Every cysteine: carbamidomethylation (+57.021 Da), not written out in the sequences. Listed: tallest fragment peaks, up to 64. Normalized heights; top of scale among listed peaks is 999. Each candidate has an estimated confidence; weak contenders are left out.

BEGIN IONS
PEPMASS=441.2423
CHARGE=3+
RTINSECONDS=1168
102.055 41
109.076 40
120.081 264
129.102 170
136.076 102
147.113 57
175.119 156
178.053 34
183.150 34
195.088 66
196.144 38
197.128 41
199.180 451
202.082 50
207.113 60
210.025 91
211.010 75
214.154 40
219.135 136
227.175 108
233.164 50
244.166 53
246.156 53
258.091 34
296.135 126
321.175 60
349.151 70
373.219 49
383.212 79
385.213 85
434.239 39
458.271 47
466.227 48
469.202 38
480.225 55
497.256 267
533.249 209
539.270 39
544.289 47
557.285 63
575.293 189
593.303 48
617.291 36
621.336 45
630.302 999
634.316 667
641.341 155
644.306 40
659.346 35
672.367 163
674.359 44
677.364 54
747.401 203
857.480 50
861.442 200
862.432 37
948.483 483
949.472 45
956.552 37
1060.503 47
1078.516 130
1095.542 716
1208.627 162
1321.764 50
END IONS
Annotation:
mz,ion
175.119,y(1)+ +R
246.156,y(2)+ +A
383.212,y(3)+ +H
497.256,y(4)+ +N
634.316,y(5)+ +H
747.401,y(6)+ +I
861.442,y(7)+ +N
948.483,y(8)+ +S
1095.542,y(9)+ +F
1208.627,y(10)+ +L
227.175,b(2)+ +LL
617.291,y(5)-NH3+
466.227,y(8)-NH3++
1078.516,y(9)-NH3+
539.270,y(9)-H2O++
199.180,a(2)+
202.082,SN internal
349.151,FSN internal
120.081,immonium F
Sequences that fit:
1) LLFSNIHNHAR: near certain, 99%
PTMs: none
Calculated mass: 1320.7051 Da
Intensity explained: 51%
Precursor neutral mass: 1320.705 Da
Probably co-isolated: GHTPLSVPCTPR (3+, m/z 441.23): b(2)+ 195.088, b(3)+ 296.135, y(3)+ 373.219, y(4)+ 533.249, b(6)+ 593.303, y(5)+ 630.302

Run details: Organism: Acanthamoeba castellanii str. Neff. Conditions of this sample: strain: Neff; material: purified mature cyst walls. Protease: trypsin.